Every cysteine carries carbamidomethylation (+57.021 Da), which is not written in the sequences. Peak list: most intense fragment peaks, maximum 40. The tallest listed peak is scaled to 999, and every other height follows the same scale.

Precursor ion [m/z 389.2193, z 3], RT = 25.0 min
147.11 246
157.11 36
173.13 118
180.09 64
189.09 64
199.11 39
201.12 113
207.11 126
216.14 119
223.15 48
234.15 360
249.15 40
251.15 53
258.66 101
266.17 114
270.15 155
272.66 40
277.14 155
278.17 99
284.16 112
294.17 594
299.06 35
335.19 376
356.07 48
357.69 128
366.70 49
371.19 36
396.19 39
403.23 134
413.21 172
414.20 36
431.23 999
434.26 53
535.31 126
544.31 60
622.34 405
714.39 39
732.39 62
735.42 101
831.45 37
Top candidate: RHHLSTVTSK, probability 99%
Mods: none | Molecular formula: C49H84N18O15 | Monoisotopic mass: 1164.6364 Da | Mass error: -0.2 ppm | Intensity explained: 86% | Bond coverage: 8 of 9 | Source protein: Protein zwilch homolog (ZWILCH, Q9H900) | Position in protein: 192-201 | Organism: Homo sapiens | Neutral mass: 1164.636 Da | Order not fixed by the main ion series: R1-H2
Marked peaks: {"y1": 147.11, "LS-CO internal": 173.13, "ST internal": 189.09, "LS internal": 201.12, "b3-H2O^2": 207.11, "y2-H2O": 216.14, "HL-CO internal": 223.15, "y2": 234.15, "HL internal": 251.15, "a2": 266.17, "b4^2": 272.66, "b2-NH3": 277.14, "b2": 294.17, "y3": 335.19, "b6-H2O^2": 357.69, "b6^2": 366.70, "a3": 403.23, "b3-H2O": 413.21, "b3-NH3": 414.20, "b3": 431.23, "y4": 434.26, "y5": 535.31, "b4": 544.31, "y6": 622.34, "b6-H2O": 714.39, "b6": 732.39, "y7": 735.42, "b7": 831.45}

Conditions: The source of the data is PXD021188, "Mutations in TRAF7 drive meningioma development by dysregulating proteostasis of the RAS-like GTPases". Sample origin: Homo sapiens. Conditions of this sample: material: primary meningeal cells; extract: tryptic digest, total proteome. Cleaved with trypsin. Note that the instrument was Q Exactive HF.